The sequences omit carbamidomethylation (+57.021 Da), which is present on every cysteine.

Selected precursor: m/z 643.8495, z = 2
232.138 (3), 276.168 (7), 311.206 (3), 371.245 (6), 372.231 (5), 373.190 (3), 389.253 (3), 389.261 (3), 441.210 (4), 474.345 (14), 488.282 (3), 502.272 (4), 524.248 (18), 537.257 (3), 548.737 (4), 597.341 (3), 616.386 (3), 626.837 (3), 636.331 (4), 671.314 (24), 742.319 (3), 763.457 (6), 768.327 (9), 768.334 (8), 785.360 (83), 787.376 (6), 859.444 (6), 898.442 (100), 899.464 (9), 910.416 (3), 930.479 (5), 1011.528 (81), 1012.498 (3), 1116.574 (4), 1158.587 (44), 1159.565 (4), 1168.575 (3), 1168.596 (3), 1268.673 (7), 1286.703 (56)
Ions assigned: 232.14 y2 +GR; 524.25 y4 +YE; 671.31 y5 +F; 785.36 y6 +N; 898.44 y7 +I; 1011.53 y8 +I; 1158.59 y9 +F; 276.17 b2 +KF; 389.25 b3 +I; 616.39 b5 +IN; 763.46 b6 +F; 768.33 y6-NH3; 441.21 y7-NH3++; 371.25 b3-H2O; 372.23 b3-NH3
Top candidate: KFIINFYEGR (confidence 99%)
Precursor error: +2.0 ppm
Bond coverage: 7 of 9
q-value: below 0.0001
Precursor neutral mass: 1285.684 Da
Residues whose order the peaks leave open: Y7-E8, G9-R10

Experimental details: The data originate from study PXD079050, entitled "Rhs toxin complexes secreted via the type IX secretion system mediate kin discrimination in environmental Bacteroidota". Source organism: Chryseobacterium nematophagum. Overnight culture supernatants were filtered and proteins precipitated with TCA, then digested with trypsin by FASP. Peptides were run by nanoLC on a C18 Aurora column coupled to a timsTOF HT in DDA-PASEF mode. The sample: material: culture supernatant (secreted proteins); genotype: wild type; time: overnight culture; extract: TCA precipitation. Enzyme: trypsin. Data were collected on timsTOF HT.